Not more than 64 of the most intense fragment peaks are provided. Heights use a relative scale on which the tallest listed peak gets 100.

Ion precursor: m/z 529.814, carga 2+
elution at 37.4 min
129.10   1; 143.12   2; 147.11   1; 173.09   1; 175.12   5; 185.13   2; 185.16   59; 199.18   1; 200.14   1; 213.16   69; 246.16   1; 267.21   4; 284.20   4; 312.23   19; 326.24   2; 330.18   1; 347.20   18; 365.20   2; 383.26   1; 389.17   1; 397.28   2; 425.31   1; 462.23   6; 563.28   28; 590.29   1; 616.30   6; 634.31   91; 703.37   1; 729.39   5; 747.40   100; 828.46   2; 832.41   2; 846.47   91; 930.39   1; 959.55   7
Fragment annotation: y7 (747.40), y6 (634.31), y8 (846.47), b2 (213.16), a2 (185.16), y5 (563.28), b3 (312.23), y3 (347.20), y9 (959.55), y4 (462.23), y6-H2O (616.30), y1 (175.12), y7-H2O (729.39), internal VIA (284.20), y7-H2O^2 (365.20), internal LVI (326.24), y8-H2O (828.46), internal LVIA (397.28), internal IA (185.13), y3-NH3 (330.18), y2 (246.16), b4 (425.31), internal AT (173.09), internal ATDT (389.17)
Proposed peptides: {"VLVIATDTAR": 0.99}
PTMs: none; Chemical formula: C46H83N13O15; Monoisotopic mass: 1057.6132 Da; Bond coverage: 9 of 9; Order not fixed by the main ion series: none

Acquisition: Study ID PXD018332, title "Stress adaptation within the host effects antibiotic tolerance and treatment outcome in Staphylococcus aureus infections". The sample derives from Staphylococcus aureus. Experimental condition: extract: insoluble protein fraction, trypsin digest. The digest was prepared with trypsin. Data acquired on Q Exactive.